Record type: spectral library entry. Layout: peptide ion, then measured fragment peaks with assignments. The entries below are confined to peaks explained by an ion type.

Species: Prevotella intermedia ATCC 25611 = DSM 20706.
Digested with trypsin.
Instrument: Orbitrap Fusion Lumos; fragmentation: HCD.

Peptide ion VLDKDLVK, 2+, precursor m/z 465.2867
84.080 | 41 (imm(K-NH3))
86.096 | 89 (imm(L/I))
129.102 | 100 (y1-H2O)
130.086 | 38 (y1-NH3)
147.113 | 63 (y1)
185.165 | 84 (a2)
213.160 | 24 (b2)
244.128 | 7 (internal-DK)
359.155 | 9 (internal-DKD)
359.211 | 7 (y6^2)
359.265 | 10 (y3)
415.754 | 30 (y7^2)
456.283 | 9 (b4)
472.240 | 13 (internal-LDKD)
474.293 | 10 (y4)
543.314 | 12 (a5)
553.299 | 7 (b5-H2O)
571.309 | 27 (b5)
602.388 | 25 (y5)
684.393 | 27 (b6)
717.415 | 79 (y6)
783.463 | 9 (b7)
830.499 | 40 (y7)
Estimated probability: 0.99

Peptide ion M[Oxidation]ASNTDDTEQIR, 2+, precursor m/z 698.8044
155.081 | 10 (b2-CH4SO)
175.119 | 23 (y1)
191.085 | 69 (a2)
219.080 | 75 (b2)
242.114 | 11 (b3-CH4SO)
288.102 | 6 (b3-H2O)
306.111 | 8 (b3)
416.261 | 15 (y3)
545.305 | 8 (y4)
580.763 | 7 (y10-H2O^2)
581.251 | 14 (y10-NH3^2)
646.352 | 40 (y5)
689.801 | 16 (prec-H2O^2)
761.378 | 37 (y6)
876.405 | 54 (y7)
977.452 | 47 (y8)
1074.474 | 14 (y9-NH3)
1091.495 | 55 (y9)
1160.527 | 12 (y10-H2O)
1161.503 | 19 (y10-NH3)
1178.528 | 100 (y10)
1249.567 | 14 (y11)
Estimated probability: 0.99